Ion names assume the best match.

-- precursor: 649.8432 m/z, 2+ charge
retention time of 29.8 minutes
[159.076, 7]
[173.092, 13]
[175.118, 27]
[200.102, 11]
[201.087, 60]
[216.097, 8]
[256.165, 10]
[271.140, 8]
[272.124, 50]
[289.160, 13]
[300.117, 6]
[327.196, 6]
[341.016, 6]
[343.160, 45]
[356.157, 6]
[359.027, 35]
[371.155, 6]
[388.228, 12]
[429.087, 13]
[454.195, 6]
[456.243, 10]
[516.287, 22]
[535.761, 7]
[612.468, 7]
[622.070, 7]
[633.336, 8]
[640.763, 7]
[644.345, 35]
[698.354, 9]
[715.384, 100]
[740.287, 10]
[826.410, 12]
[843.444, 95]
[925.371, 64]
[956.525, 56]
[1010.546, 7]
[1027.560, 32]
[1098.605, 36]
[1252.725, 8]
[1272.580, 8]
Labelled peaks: 175.118: y(1) +R, 289.160: y(2) +N, 388.228: y(3) +V, 516.287: y(4) +Q, 644.345: y(5) +Q, 715.384: y(6) +A, 843.444: y(7) +Q, 956.525: y(8) +L, 1027.560: y(9) +A, 1098.605: y(10) +A, 201.087: b(2) +AQ(deam), 272.124: b(3) +A, 343.160: b(4) +A, 456.243: b(5) +L, 698.354: y(6)-NH3, 826.410: y(7)-NH3, 173.092: a(2), 200.102: int(QA), 256.165: int(AAL)
Putative IDs:
* AQ(deam)AALQAQQVNR (confidence 0.99)
Precursor error: -1.6 ppm | Cleavages seen: 10 of 11 | Species: Homo sapiens | Order taken from the database: A1-Q2

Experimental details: The biological source of the sample is Homo sapiens. The protease here was trypsin. Which fragmentation method? HCD.